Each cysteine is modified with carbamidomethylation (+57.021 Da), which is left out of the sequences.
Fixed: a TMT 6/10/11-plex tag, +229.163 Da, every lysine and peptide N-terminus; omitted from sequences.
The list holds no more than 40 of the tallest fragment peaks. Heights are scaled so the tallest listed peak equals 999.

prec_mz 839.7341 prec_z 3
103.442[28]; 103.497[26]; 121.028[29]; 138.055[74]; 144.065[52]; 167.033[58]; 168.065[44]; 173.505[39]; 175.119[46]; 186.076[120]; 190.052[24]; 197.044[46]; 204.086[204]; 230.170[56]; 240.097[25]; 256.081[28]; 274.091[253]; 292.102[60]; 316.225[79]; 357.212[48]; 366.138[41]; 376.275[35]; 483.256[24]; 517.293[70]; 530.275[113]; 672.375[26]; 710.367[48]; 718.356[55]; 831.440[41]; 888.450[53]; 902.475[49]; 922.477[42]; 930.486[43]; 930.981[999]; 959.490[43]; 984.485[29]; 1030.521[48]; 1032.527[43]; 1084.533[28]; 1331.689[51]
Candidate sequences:
1. GQDSTIAASEQQVAAR + O-linked sugar of composition HexNAc1Hex1NeuAc1 (+656.228 Da) (site open): 0.90
Fragment assignments: 175.119 [y1], 672.375 [y6], 888.450 [y8], 959.490 [y9], 1030.521 [y10], 1331.689 [y13], 530.275 [b3], 718.356 [b5], 831.440 [b6], 902.475 [b7], 138.055 [oxonium HexNAc fragment], 144.065 [oxonium HexNAc fragment], 168.065 [oxonium HexNAc-2H2O], 186.076 [oxonium HexNAc-H2O], 204.086 [oxonium HexNAc], 274.091 [oxonium NeuAc-H2O], 292.102 [oxonium NeuAc], 366.138 [oxonium HexHexNAc], 930.981 [Y0^2], 1032.527 [Y1^2], 357.212 [internal TIAA], 230.170 [cleaved tag]

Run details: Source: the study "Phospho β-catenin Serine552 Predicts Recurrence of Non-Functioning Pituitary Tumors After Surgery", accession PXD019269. The sample analysed here came from Homo sapiens. Experimental condition: material: pituitary tumour tissue; clinical group: non-functioning pituitary tumour; extract: TiO2 phosphopeptide enrichment; tmt channels: non-invasive/non-recurrent (126), invasive (127, 129), recurrent (130); fraction: bRPLC fraction 12. The peptides come from proteins digested with trypsin. Measured on LTQ Orbitrap (HCD).